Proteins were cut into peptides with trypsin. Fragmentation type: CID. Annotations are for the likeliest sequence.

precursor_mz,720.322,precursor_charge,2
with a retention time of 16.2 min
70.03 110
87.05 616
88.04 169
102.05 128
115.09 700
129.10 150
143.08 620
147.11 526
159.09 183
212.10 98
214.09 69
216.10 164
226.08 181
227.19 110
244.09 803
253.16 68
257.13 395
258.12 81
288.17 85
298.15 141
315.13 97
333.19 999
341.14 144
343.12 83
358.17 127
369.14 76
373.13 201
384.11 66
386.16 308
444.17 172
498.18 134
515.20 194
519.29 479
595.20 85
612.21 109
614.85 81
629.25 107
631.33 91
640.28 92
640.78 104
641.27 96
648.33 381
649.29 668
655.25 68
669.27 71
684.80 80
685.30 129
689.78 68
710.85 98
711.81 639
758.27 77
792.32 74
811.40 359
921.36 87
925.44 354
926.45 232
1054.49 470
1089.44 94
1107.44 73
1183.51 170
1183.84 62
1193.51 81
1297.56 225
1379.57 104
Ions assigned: 333.19 -> y2; 244.09 -> internal NE; 115.09 -> a2; 649.29 -> y10²⁺; 711.81 -> precursor-NH3²⁺; 143.08 -> b2; 87.05 -> imm N; 147.11 -> y1; 519.29 -> y4; 1054.49 -> y8; 257.13 -> b3; 648.33 -> y5; 811.40 -> y6; 925.44 -> y7; 386.16 -> b4; 1297.56 -> y10; 373.13 -> internal NEE; 515.20 -> b5; 159.09 -> imm W; 226.08 -> internal NE-H2O; 444.17 -> internal ANEE; 1183.51 -> y9; 216.10 -> internal NE-CO; 129.10 -> y1-H2O; 498.18 -> b5-NH3; 685.30 -> y11²⁺ iso1; 102.05 -> imm E; 358.17 -> a4; 612.21 -> b6-NH3; 629.25 -> b6; 640.78 -> y10-NH3²⁺; 315.13 -> internal ANE; 1089.44 -> b10-H2O; 640.28 -> y10-H2O²⁺; 921.36 -> b8; 684.80 -> y11²⁺; 369.14 -> b4-NH3; 792.32 -> b7; 1107.44 -> b10
Candidates:
* AANEENYESVWK: almost certain, 99%
Modified residues: none
Chemical formula: C63H90N16O23
Calculated monoisotopic mass: 1438.6365 Da
Share of listed intensity explained: 82%
Bonds covered: 10 of 11